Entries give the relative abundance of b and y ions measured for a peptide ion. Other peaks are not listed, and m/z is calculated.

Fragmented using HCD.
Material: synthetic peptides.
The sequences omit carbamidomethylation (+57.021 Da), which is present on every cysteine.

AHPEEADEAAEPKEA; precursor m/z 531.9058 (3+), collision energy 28
209.1033 = 330 (b2)
347.1925 = 140 (y3)
375.6563 = 110 (b7++)
435.1987 = 100 (b4)
440.1776 = 200 (b8++)
444.2453 = 1000 (y4)
475.6961 = 300 (b9++)
511.2147 = 80 (b10++)
564.2413 = 200 (b5)
573.2878 = 180 (y5)
635.2784 = 600 (b6)
644.3250 = 490 (y6)
715.3621 = 150 (y7)
750.3053 = 510 (b7)
752.8312 = 200 (b14++)
879.3479 = 830 (b8)
950.3850 = 1000 (b9)
1021.4221 = 160 (b10)
1150.4647 = 100 (b11)

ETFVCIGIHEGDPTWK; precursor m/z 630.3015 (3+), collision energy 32
147.1128 = 180 (y1)
231.0975 = 120 (b2)
333.1921 = 290 (y2)
378.1660 = 40 (b3)
434.2398 = 50 (y3)
477.2344 = 10 (b4)
485.2249 = 240 (y8++)
529.2604 = 20 (b9++)
531.2925 = 1000 (y4)
541.7669 = 30 (y9++)
570.2776 = 230 (y10++)
626.8196 = 220 (y11++)
637.2650 = 20 (b5)
646.3195 = 10 (y5)
703.3409 = 130 (y6)
706.8350 = 560 (y12++)
756.3692 = 220 (y13++)
807.3705 = 30 (b7)
829.9034 = 70 (y14++)
832.3835 = 150 (y7)
920.4546 = 10 (b8)
969.4424 = 240 (y8)
1082.5265 = 40 (y9)
1139.5480 = 170 (y10)
1252.6321 = 30 (y11)
1412.6627 = 20 (y12)

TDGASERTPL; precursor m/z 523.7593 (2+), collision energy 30
132.1019 = 120 (y1)
217.0819 = 620 (b2)
229.1547 = 420 (y2)
274.1034 = 400 (b3)
345.1405 = 120 (b4)
486.3035 = 90 (y4)
615.3461 = 250 (y5)
702.3781 = 1000 (y6)
717.3162 = 60 (b7)
773.4152 = 260 (y7)
818.3639 = 170 (b8)
830.4366 = 950 (y8)
945.4636 = 170 (y9)

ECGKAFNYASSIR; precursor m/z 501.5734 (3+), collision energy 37
175.1190 = 250 (y1)
288.2030 = 70 (y2)
290.0805 = 40 (b2)
375.2350 = 160 (y3)
462.2671 = 1000 (y4)
533.3042 = 730 (y5)
546.2341 = 20 (b5)
693.3025 = 20 (b6)
696.3675 = 230 (y6)
810.4105 = 110 (y7)
957.4789 = 80 (y8)
1028.5160 = 120 (y9)

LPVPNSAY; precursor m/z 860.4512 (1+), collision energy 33
182.0812 = 30 (y1)
211.1441 = 160 (b2)
253.1183 = 20 (y2)
310.2125 = 60 (b3)
340.1503 = 30 (y3)
407.2653 = 20 (b4)
454.1932 = 30 (y4)
521.3082 = 30 (b5)
551.2460 = 1000 (y5)
608.3402 = 30 (b6)
650.3144 = 50 (y6)
679.3774 = 30 (b7)
747.3672 = 50 (y7)